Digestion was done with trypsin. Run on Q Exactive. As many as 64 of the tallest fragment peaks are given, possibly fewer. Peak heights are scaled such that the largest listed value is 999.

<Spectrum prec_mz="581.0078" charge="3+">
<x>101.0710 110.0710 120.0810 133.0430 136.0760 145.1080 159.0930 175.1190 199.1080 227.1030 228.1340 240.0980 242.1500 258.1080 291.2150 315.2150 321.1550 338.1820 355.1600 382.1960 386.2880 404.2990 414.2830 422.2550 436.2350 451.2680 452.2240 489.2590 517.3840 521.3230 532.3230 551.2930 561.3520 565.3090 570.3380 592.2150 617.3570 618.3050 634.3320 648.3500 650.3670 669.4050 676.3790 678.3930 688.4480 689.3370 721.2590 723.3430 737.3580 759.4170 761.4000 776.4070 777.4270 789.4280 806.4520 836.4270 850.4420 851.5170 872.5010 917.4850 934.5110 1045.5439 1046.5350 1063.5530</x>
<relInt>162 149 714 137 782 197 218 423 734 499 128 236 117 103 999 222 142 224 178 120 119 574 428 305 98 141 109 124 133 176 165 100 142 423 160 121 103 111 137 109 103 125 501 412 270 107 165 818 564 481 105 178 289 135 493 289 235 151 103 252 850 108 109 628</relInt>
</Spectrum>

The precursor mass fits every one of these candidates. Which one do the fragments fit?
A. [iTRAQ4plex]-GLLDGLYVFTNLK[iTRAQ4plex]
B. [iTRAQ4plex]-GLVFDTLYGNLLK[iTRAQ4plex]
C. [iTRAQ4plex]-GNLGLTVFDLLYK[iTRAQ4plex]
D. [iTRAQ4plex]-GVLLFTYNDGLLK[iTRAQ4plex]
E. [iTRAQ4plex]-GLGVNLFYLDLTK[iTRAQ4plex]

Option: B; peptide: [iTRAQ4plex]-GLVFDTLYGNLLK[iTRAQ4plex].

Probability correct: 0.99
Marked peaks: 120.0810 (immonium F) | 136.0760 (immonium Y) | 145.1080 (cleaved tag) | 291.2150 (y_1) | 315.2150 (b_2) | 386.2880 (a_3) | 404.2990 (y_2) | 414.2830 (b_3) | 517.3840 (y_3) | 561.3520 (b_4) | 676.3790 (b_5) | 688.4480 (y_5) | 759.4170 (b_6-H2O) | 777.4270 (b_6) | 851.5170 (y_6) | 872.5010 (b_7-H2O)